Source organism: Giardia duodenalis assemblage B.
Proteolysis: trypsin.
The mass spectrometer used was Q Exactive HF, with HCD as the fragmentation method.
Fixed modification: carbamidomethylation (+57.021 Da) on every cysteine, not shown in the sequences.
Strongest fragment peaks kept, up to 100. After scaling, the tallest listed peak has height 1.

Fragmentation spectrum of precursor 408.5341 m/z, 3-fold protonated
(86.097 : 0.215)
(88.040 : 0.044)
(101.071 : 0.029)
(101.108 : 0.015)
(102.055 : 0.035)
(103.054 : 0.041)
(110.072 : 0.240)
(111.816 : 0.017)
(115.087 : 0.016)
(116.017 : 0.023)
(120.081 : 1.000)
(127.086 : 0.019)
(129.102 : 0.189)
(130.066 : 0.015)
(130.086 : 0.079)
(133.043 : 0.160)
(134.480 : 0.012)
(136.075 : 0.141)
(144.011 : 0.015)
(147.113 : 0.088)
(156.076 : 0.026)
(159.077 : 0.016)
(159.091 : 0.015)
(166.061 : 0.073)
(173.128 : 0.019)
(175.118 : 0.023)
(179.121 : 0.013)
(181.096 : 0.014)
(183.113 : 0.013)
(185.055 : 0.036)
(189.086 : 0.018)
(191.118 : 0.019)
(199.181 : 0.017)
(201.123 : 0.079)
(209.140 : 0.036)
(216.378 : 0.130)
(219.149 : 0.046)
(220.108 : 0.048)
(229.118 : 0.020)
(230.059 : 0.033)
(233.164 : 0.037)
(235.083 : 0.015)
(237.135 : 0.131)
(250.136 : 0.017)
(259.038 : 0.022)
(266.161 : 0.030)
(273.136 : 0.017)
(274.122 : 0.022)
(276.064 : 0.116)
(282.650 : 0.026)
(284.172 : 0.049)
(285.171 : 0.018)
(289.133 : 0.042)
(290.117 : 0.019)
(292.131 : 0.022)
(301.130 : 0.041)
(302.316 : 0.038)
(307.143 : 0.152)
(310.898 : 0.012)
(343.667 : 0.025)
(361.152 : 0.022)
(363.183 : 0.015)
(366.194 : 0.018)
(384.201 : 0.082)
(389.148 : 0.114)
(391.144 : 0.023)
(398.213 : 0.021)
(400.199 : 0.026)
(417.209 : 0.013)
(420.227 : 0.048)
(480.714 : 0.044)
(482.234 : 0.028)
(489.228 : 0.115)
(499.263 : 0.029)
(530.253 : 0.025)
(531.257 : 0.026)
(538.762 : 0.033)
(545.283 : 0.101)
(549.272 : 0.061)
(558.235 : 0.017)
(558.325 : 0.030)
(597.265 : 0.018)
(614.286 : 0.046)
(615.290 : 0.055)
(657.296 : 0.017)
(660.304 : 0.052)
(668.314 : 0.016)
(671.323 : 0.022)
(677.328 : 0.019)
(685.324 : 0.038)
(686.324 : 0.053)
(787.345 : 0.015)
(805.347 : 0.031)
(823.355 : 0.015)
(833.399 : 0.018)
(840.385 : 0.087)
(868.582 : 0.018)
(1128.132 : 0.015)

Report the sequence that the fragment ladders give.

Taking the precursor at m/z 408.5341 with its charge of 3+, we get a neutral mass of 1222.580 Da.

y series, C-terminal end first, starting from the mass of water plus a proton (19.018):
y1 147.113: +128.095 = K
y2 307.143: +160.030 = C(+57.02)
y3 420.227: +113.084 = L/I
y4 549.272: +129.045 = E
y5 677.328: +128.056 = Q
y6 840.385: +163.057 = Y
From the end of the y ladder to the whole peptide (MH+): 383.20 = a stretch that the mass alone does not identify

Sequence with mass gaps: <383.20>YQELCK. Leu and Ile weigh the same, so both are written L.

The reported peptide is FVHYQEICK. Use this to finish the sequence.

383.20 = FVH (calculated 383.196)
Its calculated mass is 1222.580 Da, and the precursor gives 1222.580.

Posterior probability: 0.99
Annotated peaks:
imm(L/I) 86.097
imm(Q) 101.071
imm(K) 101.108
imm(E) 102.055
imm(H) 110.072
imm(F) 120.081
y1-H2O 129.102
y1-NH3 130.086
imm(C(cam)) 133.043
imm(Y) 136.075
y1 147.113
int VH-CO 209.140
a2 219.149
int VH 237.135
int HY-CO 273.136
int IC 274.122
y2-H2O 289.133
y2-NH3 290.117
int YQ 292.131
int HY 301.130
y2 307.143
b3-H2O 366.194
b3 384.201
int VHY 400.199
y3 420.227
y7-NH3^2 480.714
y7^2 489.228
y8-NH3^2 530.253
y4-H2O 531.257
y8^2 538.762
y4 549.272
y5-NH3 660.304
y5 677.328
b6-NH3 787.345
y6 840.385
Apparently also in the isolation window: CDLFADTNHK [z=3] - b2 276.064, y2 284.172, b3 389.148, y3 398.213, y4 499.263, y5 614.286, y6 685.324